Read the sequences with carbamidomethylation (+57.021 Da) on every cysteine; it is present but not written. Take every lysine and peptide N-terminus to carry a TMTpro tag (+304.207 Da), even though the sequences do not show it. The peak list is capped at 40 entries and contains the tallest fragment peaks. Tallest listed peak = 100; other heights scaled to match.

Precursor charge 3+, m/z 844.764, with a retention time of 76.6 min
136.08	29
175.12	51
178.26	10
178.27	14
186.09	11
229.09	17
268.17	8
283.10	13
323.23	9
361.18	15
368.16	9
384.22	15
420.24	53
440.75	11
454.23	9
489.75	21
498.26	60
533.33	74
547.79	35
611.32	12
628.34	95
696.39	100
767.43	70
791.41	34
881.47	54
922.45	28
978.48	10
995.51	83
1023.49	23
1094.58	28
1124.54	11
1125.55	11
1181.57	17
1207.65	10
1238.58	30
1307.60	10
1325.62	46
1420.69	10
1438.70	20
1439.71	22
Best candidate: DLYANNVLSGGTTMYPGIADR, very strong, 99%
Formula: C104[13C]7H175N27[15N]2O36S; Calculated mass: 2531.2651 Da; Intensity explained: 83%; Bond coverage: 17 of 20; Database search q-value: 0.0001; Order not fixed by the main ion series: P16-I18, A19-D20
Peak labels:
- 136.08: Y immonium
- 175.12: y1
- 186.09: AN internal
- 229.09: NN internal
- 268.17: PGI internal
- 361.18: y3
- 420.24: b1
- 454.23: PGIAD internal
- 533.33: b2
- 611.32: y6-NH3
- 628.34: y6
- 696.39: b3
- 767.43: b4
- 791.41: y7
- 881.47: b5
- 922.45: y8
- 978.48: b6-NH3
- 995.51: b6
- 1023.49: y9
- 1094.58: b7
- 1124.54: y10
- 1125.55: y10+i
- 1181.57: y11
- 1207.65: b8
- 1238.58: y12
- 1307.60: y13-H2O
- 1325.62: y13
- 1420.69: y14-H2O
- 1438.70: y14
- 1439.71: y14+i

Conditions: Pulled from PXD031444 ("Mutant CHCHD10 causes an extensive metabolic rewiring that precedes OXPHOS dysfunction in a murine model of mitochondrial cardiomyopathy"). The sample was prepared from Mus musculus. Sample details: material: heart. The proteins underwent trypsin digestion. Fragmentation was carried out by HCD, with Orbitrap Fusion Lumos as the instrument.